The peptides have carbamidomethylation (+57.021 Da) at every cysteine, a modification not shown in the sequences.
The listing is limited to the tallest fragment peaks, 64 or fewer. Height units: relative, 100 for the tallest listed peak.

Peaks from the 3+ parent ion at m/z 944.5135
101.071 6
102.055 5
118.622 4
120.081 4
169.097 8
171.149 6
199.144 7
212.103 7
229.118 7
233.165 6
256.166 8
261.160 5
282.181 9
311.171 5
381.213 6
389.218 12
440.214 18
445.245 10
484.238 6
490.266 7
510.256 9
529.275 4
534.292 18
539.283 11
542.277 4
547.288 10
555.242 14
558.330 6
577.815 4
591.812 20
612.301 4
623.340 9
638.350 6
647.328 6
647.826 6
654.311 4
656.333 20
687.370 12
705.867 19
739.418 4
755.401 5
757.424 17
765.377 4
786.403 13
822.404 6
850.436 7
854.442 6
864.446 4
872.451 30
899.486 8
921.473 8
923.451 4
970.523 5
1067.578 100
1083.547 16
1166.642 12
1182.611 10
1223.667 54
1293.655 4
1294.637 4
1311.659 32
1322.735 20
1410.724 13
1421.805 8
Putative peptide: FLQTGPLDPNVEVVVGVPAIYLEYAK
Probability: 0.99
Modifications: none
Precursor mass error: +1.1 ppm
Intensity explained: 80%
Bonds covered: 20 of 25
Protein's organism: Periplaneta americana
Observed mass: 2830.519 Da
Fragment assignments: 101.07: imm. Q | 102.06: imm. E | 120.08: imm. F | 169.10: PA internal | 171.15: VV-CO internal | 199.14: VV internal | 212.10: PN internal | 229.12: LD internal | 233.17: a2 | 256.17: VVG internal | 261.16: b2 | 282.18: PAI internal | 311.17: PNV internal | 381.21: y3 | 389.22: b3 | 440.21: LDPN internal | 445.25: PAIY internal | 490.27: b4 | 510.26: y4 | 529.28: b5-H2O | 534.29: y9^2+ | 539.28: PNVEV internal | 547.29: b5 | 558.33: PAIYL internal | 623.34: y5 | 638.35: PNVEVV internal | 687.37: PAIYLE internal | 739.42: b7-H2O | 757.42: b7 | 786.40: y6 | 854.44: b8-H2O | 872.45: b8 | 899.49: y7 | 970.52: y8 | 1067.58: y9 | 1083.55: b10 | 1166.64: y10 | 1182.61: b11 | 1223.67: y11 | 1293.66: b12-H2O | 1294.64: b12-NH3 | 1311.66: b12 | 1322.74: y12 | 1410.72: b13 | 1421.81: y13

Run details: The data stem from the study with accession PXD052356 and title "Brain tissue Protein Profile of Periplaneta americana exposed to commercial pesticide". The analysed material came from Periplaneta americana. Brain lysate in urea/thiourea buffer, TCEP/DTT reduction, trypsin digestion, desalting; EASY-nLC 1200 with PepMap C18 50 cm column, 60 min gradient; Q Exactive Plus Orbitrap, m/z 350-2000. Experimental condition: material: brain tissue; treatment: commercial pesticide (Laxman Rekha). Enzyme: trypsin. Fragmentation mode: HCD.